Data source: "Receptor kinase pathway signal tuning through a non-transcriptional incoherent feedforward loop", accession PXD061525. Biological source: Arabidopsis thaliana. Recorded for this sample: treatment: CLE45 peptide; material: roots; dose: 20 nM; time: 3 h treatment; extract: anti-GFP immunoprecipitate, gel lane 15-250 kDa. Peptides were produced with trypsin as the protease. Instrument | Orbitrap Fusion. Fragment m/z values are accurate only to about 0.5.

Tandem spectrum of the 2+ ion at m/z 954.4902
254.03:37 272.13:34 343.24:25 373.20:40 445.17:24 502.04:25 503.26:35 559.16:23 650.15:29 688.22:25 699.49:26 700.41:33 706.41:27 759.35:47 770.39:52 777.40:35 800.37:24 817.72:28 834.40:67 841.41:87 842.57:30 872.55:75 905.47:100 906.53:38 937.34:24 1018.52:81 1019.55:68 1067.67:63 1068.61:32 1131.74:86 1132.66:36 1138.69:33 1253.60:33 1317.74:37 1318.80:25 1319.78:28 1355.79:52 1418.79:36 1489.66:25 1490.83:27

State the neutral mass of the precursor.
Taking the proton mass 1.00728 off the m/z and then multiplying by 2 gives 1906.966 Da.

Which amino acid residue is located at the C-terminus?
Arginine (R).

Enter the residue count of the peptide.
A total of 18 residues.

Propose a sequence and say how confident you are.
ATVFATDAILAALM[+15.9949]C[+57.0215]APR [0.98]

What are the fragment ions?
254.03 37 ?
272.13 34 b3 or y2
343.24 25 y3
373.20 40 ?
445.17 24 ?
502.04 25 ?
503.26 35 y4
559.16 23 ?
650.15 29 y5
688.22 25 b7-H2O
699.49 26 ?
700.41 33 ?
706.41 27 b7
759.35 47 b8-H2O
770.39 52 ?
777.40 35 b8
800.37 24 ?
817.72 28 ?
834.40 67 y7
841.41 87 ?
842.57 30 ?
872.55 75 ?
905.47 100 y8
906.53 38 y8 iso1
937.34 24 ?
1018.52 81 y9
1019.55 68 ?
1067.67 63 ?
1068.61 32 ?
1131.74 86 y10
1132.66 36 y10 iso1
1138.69 33 ?
1253.60 33 ?
1317.74 37 y12
1318.80 25 y12 iso1
1319.78 28 ?
1355.79 52 ?
1418.79 36 y13
1489.66 25 y14
1490.83 27 y14 iso1